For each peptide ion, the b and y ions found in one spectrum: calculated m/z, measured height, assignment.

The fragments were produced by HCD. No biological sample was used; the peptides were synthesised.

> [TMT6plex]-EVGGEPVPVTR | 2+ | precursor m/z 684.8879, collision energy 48
175.119 68 y(1)
276.167 14 y(2)
359.213 94 b(1)
375.235 3 y(3)
458.281 29 b(2)
472.288 38 y(4)
515.303 23 b(3)
572.324 46 b(4)
668.409 42 y(6)
701.367 100 b(5)
797.452 3 y(7)
798.419 28 b(6)
854.473 4 y(8)
897.488 13 b(7)
911.495 12 y(9)
1010.563 12 y(10)

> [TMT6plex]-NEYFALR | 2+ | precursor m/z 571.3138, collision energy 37
175.119 100 y(1)
288.203 6 y(2)
344.213 16 b(1)
359.240 6 y(3)
473.256 44 b(2)
506.309 7 y(4)
636.319 68 b(3)
669.372 27 y(5)
783.387 71 b(4)
798.414 12 y(6)
854.425 75 b(5)
967.509 20 b(6)

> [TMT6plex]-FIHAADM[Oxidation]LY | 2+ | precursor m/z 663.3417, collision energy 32
182.081 3 y(1)
295.165 5 y(2)
349.713 12 b(4)^2
377.239 3 b(1)
385.232 8 b(5)^2
442.745 100 b(6)^2
490.323 12 b(2)
516.263 76 b(7)^2
572.805 9 b(8)^2
627.382 17 b(3)
698.419 12 b(4)
769.456 8 b(5)
884.483 14 b(6)
1031.518 4 b(7)

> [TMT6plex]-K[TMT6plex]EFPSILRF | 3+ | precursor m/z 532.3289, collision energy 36
166.086 16 y(1)
294.218 10 b(1)^2
358.739 98 b(2)^2
432.273 61 b(3)^2
480.800 8 b(4)^2
524.316 100 b(5)^2
580.858 85 b(6)^2
635.388 17 y(5)
637.400 43 b(7)^2
732.440 97 y(6)
879.509 34 y(7)
1008.551 21 y(8)
1047.624 7 b(5)

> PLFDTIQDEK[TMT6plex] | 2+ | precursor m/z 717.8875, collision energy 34
211.144 32 b(2)
358.213 5 b(3)
376.276 100 y(1)
473.239 11 b(4)
505.318 26 y(2)
574.287 5 b(5)
620.345 26 y(3)
748.404 32 y(4)
861.488 11 y(5)
962.536 5 y(6)
1059.499 5 b(9)
1077.562 5 y(7)
1224.631 5 y(8)

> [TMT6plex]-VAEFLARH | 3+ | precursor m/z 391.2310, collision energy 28
156.077 14 y(1)
192.111 2 y(3)^2
248.653 8 y(4)^2
312.178 5 y(2)
322.187 5 y(5)^2
329.239 12 b(1)
383.215 68 y(3)
400.276 38 b(2)
496.299 51 y(4)
508.808 7 b(7)^2
529.318 100 b(3)
643.367 16 y(5)
676.387 44 b(4)
772.410 1 y(6)
789.471 2 b(5)
860.508 1 b(6)

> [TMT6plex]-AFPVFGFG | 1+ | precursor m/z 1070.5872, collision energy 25
223.108 2 y(2)
280.129 1 y(3)
301.207 25 b(1)
427.198 6 y(4)
448.276 100 b(2)
545.328 8 b(3)
623.319 33 y(6)
644.397 55 b(4)
770.387 24 y(7)
791.465 47 b(5)
848.487 25 b(6)
995.555 28 b(7)

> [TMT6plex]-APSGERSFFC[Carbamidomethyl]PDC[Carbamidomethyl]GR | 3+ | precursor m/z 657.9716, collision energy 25
175.119 4 y(1)
232.140 1 y(2)
301.207 14 b(1)
302.629 2 y(5)^2
382.644 2 y(6)^2
392.171 57 y(3)
414.232 9 b(6)^2
457.748 3 b(7)^2
531.282 2 b(8)^2
542.314 1 b(4)
604.251 6 y(5)
651.279 7 y(10)^2
671.356 5 b(5)
684.832 14 b(10)^2
764.281 5 y(6)
790.872 100 b(12)^2
836.354 25 y(14)^2
870.887 4 b(13)^2
899.398 6 b(14)^2
911.350 4 y(7)
1058.418 2 y(8)
1145.450 4 y(9)

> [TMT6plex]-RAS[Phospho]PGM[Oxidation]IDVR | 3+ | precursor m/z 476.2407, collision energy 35
175.119 17 y(1)
193.639 5 b(1)^2
229.158 2 b(2)^2
274.187 100 y(2)
312.657 9 b(3)^2
386.271 1 b(1)
389.214 3 y(3)
389.694 5 b(5)^2
402.208 2 y(7)^2
463.212 4 b(6)^2
502.298 3 y(4)
577.267 9 b(8)^2
649.334 2 y(5)
803.408 4 y(7)

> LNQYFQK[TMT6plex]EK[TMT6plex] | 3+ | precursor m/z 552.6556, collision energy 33
228.134 15 b(2)
356.193 12 b(3)
376.276 37 y(1)
431.792 33 y(3)^2
495.821 51 y(4)^2
505.318 16 y(2)
569.355 100 y(5)^2
650.887 79 y(6)^2
714.916 46 y(7)^2
771.938 8 y(8)^2

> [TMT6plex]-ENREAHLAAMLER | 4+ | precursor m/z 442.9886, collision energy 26
175.119 4 y(1)
274.647 2 y(4)^2
304.162 4 y(2)
322.837 10 b(6)^3
359.213 2 b(1)
360.531 11 b(7)^3
379.703 1 b(4)^2
384.210 16 b(8)^3
407.889 7 b(9)^3
415.222 4 b(5)^2
417.246 14 y(3)
470.755 1 y(8)^2
470.914 2 y(12)^3
483.751 100 b(6)^2
540.293 12 b(7)^2
548.286 16 y(4)
575.812 10 b(8)^2
611.331 13 b(9)^2
619.323 33 y(5)
676.851 4 b(10)^2
690.360 18 y(6)
803.444 1 y(7)

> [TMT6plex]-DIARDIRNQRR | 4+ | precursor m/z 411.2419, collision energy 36
175.119 55 y(1)
230.143 2 y(3)^2
281.507 22 y(6)^3
287.164 4 y(4)^2
343.213 16 b(4)^2
345.197 52 b(1)
357.215 5 b(7)^3
395.230 4 b(8)^3
395.562 4 y(9)^3
400.727 100 b(5)^2
421.757 27 y(6)^2
433.257 14 y(10)^3
457.269 9 b(6)^2
458.281 19 b(2)
459.279 4 y(3)
479.270 4 y(7)^2
489.950 13 b(10)^3
529.318 9 b(3)
535.319 4 b(7)^2
656.370 4 b(9)^2
800.446 3 b(5)